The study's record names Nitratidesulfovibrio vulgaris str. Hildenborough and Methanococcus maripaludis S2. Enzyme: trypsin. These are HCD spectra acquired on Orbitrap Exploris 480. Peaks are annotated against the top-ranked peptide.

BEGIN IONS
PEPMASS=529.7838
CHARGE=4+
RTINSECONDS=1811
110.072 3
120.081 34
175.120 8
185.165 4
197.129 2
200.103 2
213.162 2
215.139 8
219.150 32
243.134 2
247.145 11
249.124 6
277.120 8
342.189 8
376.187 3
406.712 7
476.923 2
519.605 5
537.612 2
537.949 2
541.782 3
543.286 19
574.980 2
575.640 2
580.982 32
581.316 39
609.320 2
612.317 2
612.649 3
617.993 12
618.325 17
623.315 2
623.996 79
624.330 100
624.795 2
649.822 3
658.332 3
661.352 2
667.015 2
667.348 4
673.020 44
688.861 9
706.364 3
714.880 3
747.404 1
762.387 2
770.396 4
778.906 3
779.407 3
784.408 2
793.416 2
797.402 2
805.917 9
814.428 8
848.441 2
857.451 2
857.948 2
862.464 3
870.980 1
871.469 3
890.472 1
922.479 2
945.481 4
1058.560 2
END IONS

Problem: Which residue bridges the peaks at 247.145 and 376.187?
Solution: The distance between the peaks is 129.042, which fits the residue mass of glutamate (E), 129.043.

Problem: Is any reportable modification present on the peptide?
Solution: None.

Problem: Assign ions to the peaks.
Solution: y1 +R (175.12) | y5++ (342.19) | y6++ +E (406.71) | y10++ (658.33) | y11++ +I (714.88) | y11+++ (476.92) | y12++ +Q (778.91) | y12+++ (519.61) | y13++ +A (814.43) | y13+++ (543.29) | y14++ +I (870.98) | y14+++ (580.98) | y15+++ +E (624.00) | y16+++ +F (673.02) | b2 +VF (247.15) | b3 +E (376.19) | y10-NH3++ (649.82) | y11-NH3++ (706.36) | y12-NH3++ (770.40) | y13-NH3++ (805.92) | y14-NH3++ (862.46) | a2 (219.15) | precursor++ (1058.56) | internal AQ (200.10) | internal EI-CO (215.14) | internal EI (243.13) | internal FE-CO (249.12) | internal FE (277.12) | imm H (110.07) | imm F (120.08) | y14+++ isotope (581.32) | y15+++ isotope (624.33) | y12++ isotope (779.41)

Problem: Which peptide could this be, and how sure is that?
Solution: VFEIAQIFRAEEHNTRR
Assignment confidence: 99%